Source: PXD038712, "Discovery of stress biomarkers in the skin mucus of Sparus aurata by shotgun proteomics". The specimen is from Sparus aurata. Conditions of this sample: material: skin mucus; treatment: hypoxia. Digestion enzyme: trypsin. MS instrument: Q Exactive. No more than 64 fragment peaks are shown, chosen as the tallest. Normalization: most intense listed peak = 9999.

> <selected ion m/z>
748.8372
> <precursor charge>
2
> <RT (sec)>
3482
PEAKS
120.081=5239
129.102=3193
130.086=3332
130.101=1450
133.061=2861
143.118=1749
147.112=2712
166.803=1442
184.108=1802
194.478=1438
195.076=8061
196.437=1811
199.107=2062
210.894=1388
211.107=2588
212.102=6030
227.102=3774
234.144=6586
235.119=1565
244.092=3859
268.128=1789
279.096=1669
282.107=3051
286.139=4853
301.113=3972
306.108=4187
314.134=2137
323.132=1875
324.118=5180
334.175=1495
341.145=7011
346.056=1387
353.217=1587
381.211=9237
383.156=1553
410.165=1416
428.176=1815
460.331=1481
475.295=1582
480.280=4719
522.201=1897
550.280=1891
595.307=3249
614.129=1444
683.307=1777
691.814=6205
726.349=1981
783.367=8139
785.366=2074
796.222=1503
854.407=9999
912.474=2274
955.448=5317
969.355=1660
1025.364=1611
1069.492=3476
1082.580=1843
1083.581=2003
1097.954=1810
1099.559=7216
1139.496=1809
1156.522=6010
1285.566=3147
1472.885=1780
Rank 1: NPESNTAGMDVFSK (confident)
Mods: none
Monoisotopic mass: 1495.6613 Da
Explained intensity: 63%
Cleavages seen: 13 of 13
Protein's organism: Sparus aurata
Observed mass: 1495.660 Da
Residues whose order the peaks leave open: none
Peak identities:
| m/z | ion |
|---|---|
| 120.081 | imm(F) |
| 129.102 | y1-18 |
| 130.086 | y1-17 |
| 147.112 | y1 |
| 184.108 | a2 |
| 195.076 | b2-17 |
| 199.107 | internal PE-28 |
| 212.102 | b2 |
| 227.102 | internal PE |
| 234.144 | y2 |
| 314.134 | internal PES |
| 323.132 | b3-18 |
| 324.118 | b3-17 |
| 334.175 | internal VFS |
| 341.145 | b3 |
| 381.211 | y3 |
| 410.165 | b4-18 |
| 428.176 | b4 |
| 480.280 | y4 |
| 595.307 | y5 |
| 683.307 | y13-17(2+) |
| 691.814 | y13(2+) |
| 726.349 | y6 |
| 783.367 | y7 |
| 854.407 | y8 |
| 955.448 | y9 |
| 1069.492 | y10 |
| 1139.496 | y11-17 |
| 1156.522 | y11 |
| 1285.566 | y12 |